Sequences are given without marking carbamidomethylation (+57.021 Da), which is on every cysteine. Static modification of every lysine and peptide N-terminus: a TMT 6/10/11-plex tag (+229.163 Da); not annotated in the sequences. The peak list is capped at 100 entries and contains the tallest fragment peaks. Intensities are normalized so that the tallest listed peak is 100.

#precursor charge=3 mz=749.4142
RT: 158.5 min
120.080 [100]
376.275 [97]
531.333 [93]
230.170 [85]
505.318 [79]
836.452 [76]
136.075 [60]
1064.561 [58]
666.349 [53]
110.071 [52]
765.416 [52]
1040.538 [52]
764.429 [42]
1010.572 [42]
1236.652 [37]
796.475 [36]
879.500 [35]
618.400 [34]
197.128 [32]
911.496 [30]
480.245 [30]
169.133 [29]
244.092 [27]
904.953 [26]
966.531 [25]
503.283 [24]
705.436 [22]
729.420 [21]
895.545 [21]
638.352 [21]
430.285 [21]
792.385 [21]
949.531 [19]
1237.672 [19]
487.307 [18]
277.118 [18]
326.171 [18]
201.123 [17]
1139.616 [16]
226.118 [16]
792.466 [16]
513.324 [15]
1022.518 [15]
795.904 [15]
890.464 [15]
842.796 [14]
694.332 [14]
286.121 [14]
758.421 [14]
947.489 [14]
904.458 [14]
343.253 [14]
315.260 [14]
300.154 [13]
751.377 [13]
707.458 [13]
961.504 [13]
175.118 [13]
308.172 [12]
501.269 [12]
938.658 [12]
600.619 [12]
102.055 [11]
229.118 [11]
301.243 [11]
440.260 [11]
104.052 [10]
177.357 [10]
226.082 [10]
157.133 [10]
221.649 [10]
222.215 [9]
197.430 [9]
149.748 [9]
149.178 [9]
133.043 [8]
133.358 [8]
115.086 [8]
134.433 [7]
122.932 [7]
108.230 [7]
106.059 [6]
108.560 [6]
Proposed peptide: VTTPPAVDPVEFFVLTER
Posterior probability: 0.99
Competing matches: n/a
Mods: only the fixed ones
Molecular formula: C102[13C]4H165N22[15N]O30
Protein match: Small ribosomal subunit protein mS26 (MRPS26, A0ABI7XYE5)
Observed mass: 2245.221 Da
Stretches of unproven order: V1-T2, P4-A6, F13-E17
Interpreted peaks: 102.055 = imm(E), 120.080 = imm(F), 175.118 = y1, 230.170 = whole tag, 300.154 = internal-TTP, 301.243 = a1, 326.171 = internal-PVE, 430.285 = b2, 480.245 = internal-PPAVD, 501.269 = y4-17, 513.324 = b3-18, 531.333 = b3, 764.429 = y6, 796.475 = b6, 895.545 = b7, 911.496 = y7, 1010.572 = b8, 1040.538 = y8, 1139.616 = y9, 1236.652 = y10

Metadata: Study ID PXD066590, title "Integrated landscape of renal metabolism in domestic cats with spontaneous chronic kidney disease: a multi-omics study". The sample was prepared from Felis catus. The sample: material: kidney cortex. Cleaved with trypsin. Instrument | Orbitrap Fusion Lumos.